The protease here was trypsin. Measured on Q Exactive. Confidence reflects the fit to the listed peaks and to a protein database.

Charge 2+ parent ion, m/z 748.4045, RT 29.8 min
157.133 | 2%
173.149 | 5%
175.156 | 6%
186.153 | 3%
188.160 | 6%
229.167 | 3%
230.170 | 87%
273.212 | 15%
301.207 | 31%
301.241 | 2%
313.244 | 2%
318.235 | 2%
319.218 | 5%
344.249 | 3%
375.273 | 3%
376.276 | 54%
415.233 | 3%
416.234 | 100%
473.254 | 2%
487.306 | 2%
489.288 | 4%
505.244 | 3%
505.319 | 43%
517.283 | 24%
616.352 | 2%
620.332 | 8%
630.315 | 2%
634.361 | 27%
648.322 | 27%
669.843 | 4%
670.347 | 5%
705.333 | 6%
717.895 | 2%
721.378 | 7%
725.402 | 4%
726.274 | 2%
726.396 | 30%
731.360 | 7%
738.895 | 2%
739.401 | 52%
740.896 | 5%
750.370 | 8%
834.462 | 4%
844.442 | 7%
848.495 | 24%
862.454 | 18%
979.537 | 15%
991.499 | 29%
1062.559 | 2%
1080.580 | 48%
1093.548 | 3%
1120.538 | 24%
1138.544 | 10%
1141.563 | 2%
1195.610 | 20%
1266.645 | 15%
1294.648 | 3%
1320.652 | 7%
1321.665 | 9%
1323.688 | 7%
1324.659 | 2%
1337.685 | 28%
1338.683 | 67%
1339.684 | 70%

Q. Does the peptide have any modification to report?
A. Yes, specifically a TMT 6/10/11-plex tag on the N-terminus and a TMT 6/10/11-plex tag on K9.

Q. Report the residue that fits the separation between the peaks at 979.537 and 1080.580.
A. The spacing comes out at 101.043. That corresponds to threonine (T), residue mass 101.048.

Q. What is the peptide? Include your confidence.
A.
1. (+229.16)-ADTMTLEEK(+229.16) (confidence 99%)

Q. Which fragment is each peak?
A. 230.170 = tag ion, 273.212 = a1, 301.207 = b1, 376.276 = y1, 416.234 = b2, 487.306 = y2-H2O, 489.288 = a3, 505.319 = y2, 517.283 = b3, 616.352 = y3-H2O, 620.332 = a4, 630.315 = b4-H2O, 634.361 = y3, 648.322 = b4, 731.360 = b5-H2O, 739.401 = precursor-H2O++, 834.462 = a6, 844.442 = b6-H2O, 848.495 = y5, 862.454 = b6, 979.537 = y6, 991.499 = b7, 1080.580 = y7, 1120.538 = b8, 1195.610 = y8

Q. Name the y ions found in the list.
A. y1, y2, y3, y5, y6, y7 and y8.

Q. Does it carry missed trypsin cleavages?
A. Missed sites: 0.

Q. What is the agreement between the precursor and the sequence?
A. The m/z calculates to 748.4075, so the error is -4.1 ppm.

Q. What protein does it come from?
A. Neuronal-specific septin-3 (Septin3, Q9Z1S5), residues 209 to 217.